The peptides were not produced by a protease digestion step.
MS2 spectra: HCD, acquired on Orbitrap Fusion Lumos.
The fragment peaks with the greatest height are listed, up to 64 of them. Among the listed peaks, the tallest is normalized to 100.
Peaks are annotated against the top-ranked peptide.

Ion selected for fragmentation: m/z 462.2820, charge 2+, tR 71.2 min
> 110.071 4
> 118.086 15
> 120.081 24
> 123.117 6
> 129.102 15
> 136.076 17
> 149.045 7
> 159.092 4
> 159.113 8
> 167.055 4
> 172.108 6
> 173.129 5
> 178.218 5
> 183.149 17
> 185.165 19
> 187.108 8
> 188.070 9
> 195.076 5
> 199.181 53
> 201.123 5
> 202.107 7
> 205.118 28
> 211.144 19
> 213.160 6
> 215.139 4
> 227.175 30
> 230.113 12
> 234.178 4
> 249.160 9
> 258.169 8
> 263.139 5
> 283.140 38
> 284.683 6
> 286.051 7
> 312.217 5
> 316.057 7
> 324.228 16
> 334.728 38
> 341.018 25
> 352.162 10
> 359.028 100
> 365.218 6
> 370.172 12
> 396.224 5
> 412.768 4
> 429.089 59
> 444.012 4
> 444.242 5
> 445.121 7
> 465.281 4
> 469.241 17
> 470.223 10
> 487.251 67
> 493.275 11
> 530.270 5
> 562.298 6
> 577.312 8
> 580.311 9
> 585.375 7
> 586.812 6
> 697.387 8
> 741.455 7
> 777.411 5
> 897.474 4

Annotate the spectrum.
mz,ion
118.086,y1
187.108,y2-18
199.181,a2
205.118,y2
227.175,b2
283.140,internal PGQ
324.228,b3
365.218,internal PLPG
370.172,internal PGQS
396.224,internal LPGQ
469.241,y5-18
470.223,y5-17
487.251,y5
493.275,internal PLPGQ
580.311,internal PLPGQS
697.387,y7

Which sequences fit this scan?
ILPLPGQSV
Conf.: 0.99